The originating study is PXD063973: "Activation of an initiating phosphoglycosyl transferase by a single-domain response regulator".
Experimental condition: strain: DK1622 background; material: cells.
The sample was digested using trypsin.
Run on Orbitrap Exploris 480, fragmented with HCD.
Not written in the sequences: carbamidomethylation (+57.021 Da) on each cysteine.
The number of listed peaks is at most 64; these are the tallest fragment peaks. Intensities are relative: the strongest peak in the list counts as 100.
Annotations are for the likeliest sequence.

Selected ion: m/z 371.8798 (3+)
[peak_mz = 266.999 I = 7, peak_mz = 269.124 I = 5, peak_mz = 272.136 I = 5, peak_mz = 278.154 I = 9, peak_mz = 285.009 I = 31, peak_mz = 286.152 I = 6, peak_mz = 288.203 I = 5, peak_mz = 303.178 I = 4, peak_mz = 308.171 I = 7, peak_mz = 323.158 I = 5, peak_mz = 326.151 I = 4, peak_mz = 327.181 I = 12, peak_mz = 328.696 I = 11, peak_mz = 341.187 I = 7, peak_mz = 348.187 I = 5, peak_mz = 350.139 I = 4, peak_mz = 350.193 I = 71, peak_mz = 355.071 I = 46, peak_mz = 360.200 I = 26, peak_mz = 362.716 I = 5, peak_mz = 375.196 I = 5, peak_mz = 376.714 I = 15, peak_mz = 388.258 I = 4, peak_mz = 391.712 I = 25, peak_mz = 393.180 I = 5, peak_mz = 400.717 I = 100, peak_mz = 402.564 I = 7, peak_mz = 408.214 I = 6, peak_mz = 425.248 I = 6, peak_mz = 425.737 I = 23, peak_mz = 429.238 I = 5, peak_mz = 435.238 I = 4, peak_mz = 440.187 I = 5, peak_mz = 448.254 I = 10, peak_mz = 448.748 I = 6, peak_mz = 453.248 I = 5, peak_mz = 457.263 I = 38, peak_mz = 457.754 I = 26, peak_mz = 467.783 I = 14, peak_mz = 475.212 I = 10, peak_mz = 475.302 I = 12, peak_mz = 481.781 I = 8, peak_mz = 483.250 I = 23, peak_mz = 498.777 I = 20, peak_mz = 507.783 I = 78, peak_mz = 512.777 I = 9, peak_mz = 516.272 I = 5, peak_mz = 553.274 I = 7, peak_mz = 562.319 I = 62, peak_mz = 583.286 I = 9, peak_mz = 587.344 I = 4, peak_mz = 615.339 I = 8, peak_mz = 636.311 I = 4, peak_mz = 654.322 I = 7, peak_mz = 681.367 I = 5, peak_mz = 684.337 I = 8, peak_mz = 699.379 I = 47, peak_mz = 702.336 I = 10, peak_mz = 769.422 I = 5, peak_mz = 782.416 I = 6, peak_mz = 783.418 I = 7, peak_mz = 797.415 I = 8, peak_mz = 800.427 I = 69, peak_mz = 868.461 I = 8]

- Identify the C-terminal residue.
  Residue: lysine (K).

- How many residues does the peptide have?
  Number of residues: 11.

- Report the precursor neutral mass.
  Applying (m/z − 1.00728) × 3 yields 1112.618 Da.

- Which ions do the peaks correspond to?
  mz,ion
388.26,y(4)
562.32,y(6)
699.38,y(7)
350.19,y(7)²⁺
800.43,y(8)
400.72,y(8)²⁺
457.26,y(9)²⁺
507.78,y(10)²⁺
448.75,b(9)²⁺
681.37,y(7)-H2O
341.19,y(7)-H2O²⁺
782.42,y(8)-H2O
391.71,y(8)-H2O²⁺
448.25,y(9)-H2O²⁺
498.78,y(10)-H2O²⁺
453.25,int. TITH

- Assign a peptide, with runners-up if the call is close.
  VTITHSSGLAK
Est. probability: 99%
Other contenders: none

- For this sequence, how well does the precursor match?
  Calculated m/z: 371.8803; error: -1.3 ppm.

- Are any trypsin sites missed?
  No.